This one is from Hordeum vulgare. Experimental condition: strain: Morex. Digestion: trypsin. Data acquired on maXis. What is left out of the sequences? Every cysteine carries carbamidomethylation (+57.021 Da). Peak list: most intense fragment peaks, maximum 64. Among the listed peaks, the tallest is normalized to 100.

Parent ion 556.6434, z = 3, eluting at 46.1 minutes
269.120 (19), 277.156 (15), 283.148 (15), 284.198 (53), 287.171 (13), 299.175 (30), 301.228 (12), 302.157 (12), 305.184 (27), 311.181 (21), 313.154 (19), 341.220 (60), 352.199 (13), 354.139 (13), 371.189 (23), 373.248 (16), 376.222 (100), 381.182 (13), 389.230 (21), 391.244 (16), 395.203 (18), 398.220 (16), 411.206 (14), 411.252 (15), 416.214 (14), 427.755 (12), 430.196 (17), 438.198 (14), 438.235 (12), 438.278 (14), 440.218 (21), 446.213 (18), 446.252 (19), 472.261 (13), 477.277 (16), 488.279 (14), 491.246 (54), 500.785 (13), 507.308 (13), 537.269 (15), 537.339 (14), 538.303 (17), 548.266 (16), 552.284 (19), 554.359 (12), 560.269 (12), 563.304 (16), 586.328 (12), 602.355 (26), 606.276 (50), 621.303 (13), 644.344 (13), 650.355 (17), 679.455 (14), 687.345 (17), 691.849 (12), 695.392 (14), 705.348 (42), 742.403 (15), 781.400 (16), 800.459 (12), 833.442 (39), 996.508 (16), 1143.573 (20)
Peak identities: y3 (305.184), y4 (376.222), y5 (491.246), y6 (606.276), y7 (705.348), y8 (833.442), y9 (996.508), y10 (1143.573), y13^2 (742.403), b3 (284.198), y3-18 (287.171), y7-18 (687.345), internal VLQ (341.220), internal FYKV (538.303), internal LQFY (552.284)
Proposed peptide: LAVLQFYKVDDATGK
Certainty: 0.99
Explained intensity: 42%
Cleavages seen: 10 of 14
Taxon: Hordeum vulgare
Residues the ladder does not order: L1-A2, L4-Q5, T13-K15